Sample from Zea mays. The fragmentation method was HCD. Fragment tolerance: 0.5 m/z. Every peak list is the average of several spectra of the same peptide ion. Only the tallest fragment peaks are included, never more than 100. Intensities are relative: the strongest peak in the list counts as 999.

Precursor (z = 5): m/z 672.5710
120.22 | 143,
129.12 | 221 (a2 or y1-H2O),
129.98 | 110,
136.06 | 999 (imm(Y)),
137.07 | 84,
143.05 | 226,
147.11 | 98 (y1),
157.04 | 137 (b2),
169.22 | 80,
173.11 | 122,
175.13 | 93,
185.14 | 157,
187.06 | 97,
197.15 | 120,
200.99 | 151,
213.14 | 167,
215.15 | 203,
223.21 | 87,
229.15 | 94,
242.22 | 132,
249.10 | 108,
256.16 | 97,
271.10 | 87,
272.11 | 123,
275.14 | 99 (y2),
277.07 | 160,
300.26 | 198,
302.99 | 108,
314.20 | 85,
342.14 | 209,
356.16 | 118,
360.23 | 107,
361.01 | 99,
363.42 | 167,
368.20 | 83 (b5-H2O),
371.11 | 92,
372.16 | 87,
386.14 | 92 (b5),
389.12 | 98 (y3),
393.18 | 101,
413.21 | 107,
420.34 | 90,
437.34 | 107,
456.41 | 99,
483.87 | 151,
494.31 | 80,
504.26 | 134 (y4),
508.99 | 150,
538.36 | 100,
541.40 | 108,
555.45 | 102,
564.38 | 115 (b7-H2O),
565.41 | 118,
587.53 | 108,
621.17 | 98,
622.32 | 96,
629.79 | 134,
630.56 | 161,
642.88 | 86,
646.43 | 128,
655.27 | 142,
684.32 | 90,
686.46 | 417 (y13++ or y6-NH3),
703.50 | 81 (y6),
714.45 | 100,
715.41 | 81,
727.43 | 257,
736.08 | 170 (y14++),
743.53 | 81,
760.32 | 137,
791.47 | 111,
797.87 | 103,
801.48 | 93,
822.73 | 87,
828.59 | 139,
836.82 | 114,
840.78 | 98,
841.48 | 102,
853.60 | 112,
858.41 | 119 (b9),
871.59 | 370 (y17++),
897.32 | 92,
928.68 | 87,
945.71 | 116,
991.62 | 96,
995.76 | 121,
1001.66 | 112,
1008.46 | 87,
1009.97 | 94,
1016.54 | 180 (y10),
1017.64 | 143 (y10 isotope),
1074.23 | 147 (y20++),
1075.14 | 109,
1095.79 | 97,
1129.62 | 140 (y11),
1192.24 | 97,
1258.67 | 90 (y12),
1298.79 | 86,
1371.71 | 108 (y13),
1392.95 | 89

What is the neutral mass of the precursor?
3357.819 Da, from (m/z − 1.00728) × 5.

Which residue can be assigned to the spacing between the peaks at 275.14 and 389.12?
The gap equals 113.98 and corresponds to asparagine (N), which has a residue mass of 114.04.

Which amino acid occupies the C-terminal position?
That is lysine (K).

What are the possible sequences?
VGTGAPVYLAAVLEYLAAEVLELAGNAAKDNKK [high, 99%]

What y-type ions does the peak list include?
y1, y2, y3, y4, y6, y10, y11, y12, y13, y14, y17 and y20.

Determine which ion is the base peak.
m/z 136.06 = imm(Y); the immonium ion of tyrosine.

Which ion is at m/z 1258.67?
The peak at m/z 1258.67 is assigned to y12, which represents the last 12 residues (ELAGNAAKDNKK), charge 1+.